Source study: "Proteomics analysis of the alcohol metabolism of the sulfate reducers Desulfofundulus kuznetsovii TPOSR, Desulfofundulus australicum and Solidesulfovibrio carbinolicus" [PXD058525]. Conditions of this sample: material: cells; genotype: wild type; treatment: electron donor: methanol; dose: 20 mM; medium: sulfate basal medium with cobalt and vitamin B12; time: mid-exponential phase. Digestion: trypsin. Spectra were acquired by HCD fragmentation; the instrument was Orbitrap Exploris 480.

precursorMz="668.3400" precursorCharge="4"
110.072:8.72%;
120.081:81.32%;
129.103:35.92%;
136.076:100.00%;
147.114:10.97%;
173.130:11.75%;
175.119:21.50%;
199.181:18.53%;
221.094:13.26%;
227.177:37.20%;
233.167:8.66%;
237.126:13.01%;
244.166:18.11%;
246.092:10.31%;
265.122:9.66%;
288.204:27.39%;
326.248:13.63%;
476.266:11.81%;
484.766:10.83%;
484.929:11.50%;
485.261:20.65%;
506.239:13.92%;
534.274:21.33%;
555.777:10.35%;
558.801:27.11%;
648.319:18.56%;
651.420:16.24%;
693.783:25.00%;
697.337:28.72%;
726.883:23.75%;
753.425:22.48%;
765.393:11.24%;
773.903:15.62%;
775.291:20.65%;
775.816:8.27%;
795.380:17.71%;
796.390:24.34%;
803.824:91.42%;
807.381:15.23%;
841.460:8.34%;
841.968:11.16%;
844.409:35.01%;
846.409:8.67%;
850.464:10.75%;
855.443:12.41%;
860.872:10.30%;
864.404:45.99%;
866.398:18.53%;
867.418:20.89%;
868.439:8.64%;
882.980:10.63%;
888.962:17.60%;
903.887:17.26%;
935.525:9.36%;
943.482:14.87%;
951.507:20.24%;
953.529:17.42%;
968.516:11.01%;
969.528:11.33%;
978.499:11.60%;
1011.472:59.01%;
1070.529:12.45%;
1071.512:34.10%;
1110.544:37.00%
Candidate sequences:
1. QTILTKDHIPDSQSYVFYMDIR	0.90
Modified residues: none; Chemical formula: C120H184N30O37S; Calculated mass: 2669.3159 Da; Matched intensity: 28%; Bond coverage: 7 of 21; Order not fixed by the main ion series: Q1-H8, I9-Y15, M19-D20
Assigned peaks: 175.119 -> y1, 288.204 -> y2, 534.274 -> y4, 697.337 -> y5, 844.409 -> y6, 943.482 -> y7, 867.418 -> y14++, 773.903 -> b14-H2O++, 978.499 -> b17-H2O++, 110.072 -> imm. H, 120.081 -> imm. F, 136.076 -> imm. Y